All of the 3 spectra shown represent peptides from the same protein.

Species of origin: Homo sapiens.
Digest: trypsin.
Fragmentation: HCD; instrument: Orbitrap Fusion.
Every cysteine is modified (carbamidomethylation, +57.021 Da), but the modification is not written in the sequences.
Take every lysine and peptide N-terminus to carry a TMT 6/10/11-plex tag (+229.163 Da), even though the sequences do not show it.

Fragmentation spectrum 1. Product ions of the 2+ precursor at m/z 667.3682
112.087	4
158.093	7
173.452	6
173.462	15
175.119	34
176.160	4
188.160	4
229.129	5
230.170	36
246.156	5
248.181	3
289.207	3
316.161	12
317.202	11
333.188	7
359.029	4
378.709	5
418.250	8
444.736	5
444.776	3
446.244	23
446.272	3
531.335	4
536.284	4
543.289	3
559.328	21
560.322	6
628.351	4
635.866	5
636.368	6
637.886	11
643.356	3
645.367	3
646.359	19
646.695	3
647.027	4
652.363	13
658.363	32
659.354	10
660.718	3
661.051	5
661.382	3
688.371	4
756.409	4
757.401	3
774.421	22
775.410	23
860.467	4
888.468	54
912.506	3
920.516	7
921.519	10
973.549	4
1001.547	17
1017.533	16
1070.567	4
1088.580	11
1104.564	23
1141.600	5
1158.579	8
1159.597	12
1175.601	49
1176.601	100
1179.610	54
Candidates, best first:
#1 SELSQNISAR (prob. 0.99)
Peak identities: 175.12 [y1]; 246.16 [y2]; 333.19 [y3]; 446.27 [y4]; 560.32 [y5]; 688.37 [y6]; 775.41 [y7]; 1017.53 [y9]; 317.20 [b1]; 446.24 [b2]; 559.33 [b3]; 646.36 [b4]; 774.42 [b5]; 888.47 [b6]; 1001.55 [b7]; 1088.58 [b8]; 158.09 [y1-NH3]; 229.13 [y2-NH3]; 316.16 [y3-NH3]; 543.29 [y5-NH3]; 628.35 [b4-H2O]; 756.41 [b5-H2O]; 757.40 [b5-NH3]; 1070.57 [b8-H2O]; 1141.60 [b9-H2O]; 289.21 [a1]; 418.25 [a2]; 531.34 [a3]; 860.47 [a6]; 973.55 [a7]; 658.36 [precursor-H2O^2]; 112.09 [immonium R-NH3]; 230.17 [intact tag]

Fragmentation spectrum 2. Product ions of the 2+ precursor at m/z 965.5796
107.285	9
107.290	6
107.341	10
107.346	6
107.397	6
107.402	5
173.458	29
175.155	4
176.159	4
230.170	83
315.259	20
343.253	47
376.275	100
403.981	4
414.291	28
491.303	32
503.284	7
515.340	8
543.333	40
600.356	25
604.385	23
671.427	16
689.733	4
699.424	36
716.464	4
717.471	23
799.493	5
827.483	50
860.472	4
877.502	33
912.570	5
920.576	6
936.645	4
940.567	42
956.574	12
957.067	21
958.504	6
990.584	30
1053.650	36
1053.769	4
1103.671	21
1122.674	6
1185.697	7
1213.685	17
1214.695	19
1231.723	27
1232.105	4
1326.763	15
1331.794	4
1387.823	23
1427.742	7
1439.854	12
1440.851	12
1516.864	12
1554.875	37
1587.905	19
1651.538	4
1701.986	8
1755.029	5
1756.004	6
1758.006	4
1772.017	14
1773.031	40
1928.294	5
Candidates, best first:
#1 LAEGVQLLCLIDK (prob. 0.99)
Peak identities: 376.28 [y1]; 491.30 [y2]; 604.39 [y3]; 717.47 [y4]; 877.50 [y5]; 990.58 [y6]; 1103.67 [y7]; 1231.72 [y8]; 1387.82 [y10]; 1516.86 [y11]; 1587.91 [y12]; 343.25 [b1]; 414.29 [b2]; 543.33 [b3]; 600.36 [b4]; 699.42 [b5]; 827.48 [b6]; 940.57 [b7]; 1053.65 [b8]; 1213.69 [b9]; 1326.76 [b10]; 1439.85 [b11]; 1554.88 [b12]; 860.47 [y5-NH3]; 1214.70 [y8-NH3]; 315.26 [a1]; 515.34 [a3]; 671.43 [a5]; 799.49 [a6]; 912.57 [a7]; 956.57 [precursor-H2O^2]; 957.07 [precursor-NH3^2]; 230.17 [intact tag]; 1440.85 [b11 13C]

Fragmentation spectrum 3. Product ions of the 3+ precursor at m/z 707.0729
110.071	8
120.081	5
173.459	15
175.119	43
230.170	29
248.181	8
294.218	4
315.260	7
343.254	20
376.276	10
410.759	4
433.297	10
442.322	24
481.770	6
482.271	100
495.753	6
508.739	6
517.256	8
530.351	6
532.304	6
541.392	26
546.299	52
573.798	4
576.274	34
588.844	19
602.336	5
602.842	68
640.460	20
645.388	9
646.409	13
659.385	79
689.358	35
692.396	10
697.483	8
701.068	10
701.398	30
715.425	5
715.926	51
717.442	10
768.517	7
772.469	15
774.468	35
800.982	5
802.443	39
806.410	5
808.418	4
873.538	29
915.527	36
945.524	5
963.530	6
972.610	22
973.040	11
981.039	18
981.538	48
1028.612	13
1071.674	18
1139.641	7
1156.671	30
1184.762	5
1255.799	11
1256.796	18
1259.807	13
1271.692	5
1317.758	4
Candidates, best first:
#1 KCTDQLLLLGQTDR (prob. 0.99)
Peak identities: 175.12 [y1]; 576.27 [y5]; 689.36 [y6]; 802.44 [y7]; 915.53 [y8]; 1028.61 [y9]; 1156.67 [y10]; 1271.69 [y11]; 294.22 [b1^2]; 963.53 [b4]; 482.27 [b4^2]; 546.30 [b5^2]; 602.84 [b6^2]; 1317.76 [b7]; 659.39 [b7^2]; 715.93 [b8^2]; 772.47 [b9^2]; 800.98 [b10^2]; 973.04 [b13^2]; 1139.64 [y10-NH3]; 945.52 [b4-H2O]; 701.07 [precursor-H2O^3]; 701.40 [precursor-NH3^3]; 230.17 [intact tag]
Apparently also in the isolation window: LVVVGAGGVGK, 2+, precursor 707.46. Ions: 376.28 [y1]; 433.30 [y2]; 442.32 [b2]; 541.39 [b3]; 640.46 [b4]; 646.41 [y5]; 697.48 [b5]; 717.44 [y6]; 768.52 [b6]; 774.47 [y7]; 873.54 [y8]; 972.61 [y9]; 1071.67 [y10]

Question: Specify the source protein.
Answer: WD repeat-containing protein 11 (WDR11, Q9BZH6).

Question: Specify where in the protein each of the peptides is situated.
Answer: SELSQNISAR (667-676), KCTDQLLLLGQTDR (999-1012), LAEGVQLLCLIDK (1063-1075).

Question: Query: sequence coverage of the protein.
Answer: In residues: 37 of 1224, or 3%.